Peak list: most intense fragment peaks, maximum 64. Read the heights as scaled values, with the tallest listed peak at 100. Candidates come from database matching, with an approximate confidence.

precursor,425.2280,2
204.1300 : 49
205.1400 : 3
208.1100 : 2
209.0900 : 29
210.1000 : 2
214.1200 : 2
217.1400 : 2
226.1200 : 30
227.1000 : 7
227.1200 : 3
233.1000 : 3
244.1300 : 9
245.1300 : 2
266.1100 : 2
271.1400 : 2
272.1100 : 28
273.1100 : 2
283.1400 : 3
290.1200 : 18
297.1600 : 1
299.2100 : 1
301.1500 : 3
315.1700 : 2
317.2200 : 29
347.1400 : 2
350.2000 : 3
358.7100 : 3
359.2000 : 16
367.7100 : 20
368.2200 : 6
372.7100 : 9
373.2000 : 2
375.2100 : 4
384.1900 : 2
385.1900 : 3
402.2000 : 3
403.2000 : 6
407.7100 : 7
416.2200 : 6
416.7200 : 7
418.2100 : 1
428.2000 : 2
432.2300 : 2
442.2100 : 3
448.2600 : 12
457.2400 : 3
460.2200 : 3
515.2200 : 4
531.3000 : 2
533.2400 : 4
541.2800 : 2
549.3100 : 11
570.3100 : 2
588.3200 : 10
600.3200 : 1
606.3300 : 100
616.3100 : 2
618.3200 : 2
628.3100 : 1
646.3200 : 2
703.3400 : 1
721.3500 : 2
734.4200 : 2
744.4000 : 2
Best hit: DKGTMLGK
Probability: 0.99
Alternatives: none found
Mods: none | Formula: C35H64N10O12S | Monoisotopic mass: 848.4426 Da | Bonds covered: 7 of 7 | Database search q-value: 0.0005 | Source protein: Carbamoyl-phosphate synthase [ammonia], mitochondrial (Cps1, P07756) | Neutral mass: 848.441 Da | Residues the ladder does not order: none
Identified fragments: 317.2200: y3; 448.2600: y4; 549.3100: y5; 606.3300: y6; 734.4200: y7; 367.7100: y7(2+); 244.1300: b2; 301.1500: b3; 402.2000: b4; 533.2400: b5; 646.3200: b6; 703.3400: b7; 299.2100: y3-H2O; 531.3000: y5-H2O; 588.3200: y6-H2O; 358.7100: y7-H2O(2+); 359.2000: y7-NH3(2+); 226.1200: b2-H2O; 227.1000: b2-NH3; 283.1400: b3-H2O; 384.1900: b4-H2O; 515.2200: b5-H2O; 628.3100: b6-H2O; 416.2200: precursor-H2O(2+); 416.7200: precursor-NH3(2+); 245.1300: internal ML; 290.1200: internal GTM; 403.2000: internal GTML; 418.2100: internal KGTM

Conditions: Species sampled: Rattus norvegicus. Primary rat hepatocyte proteins digested and analysed by LC-MS/MS on a Q Exactive HF-X to identify 3-OH-NBP-modified Cys, Lys and Ser sites. Proteolytic enzyme: trypsin. Recorded on Q Exactive HF-X.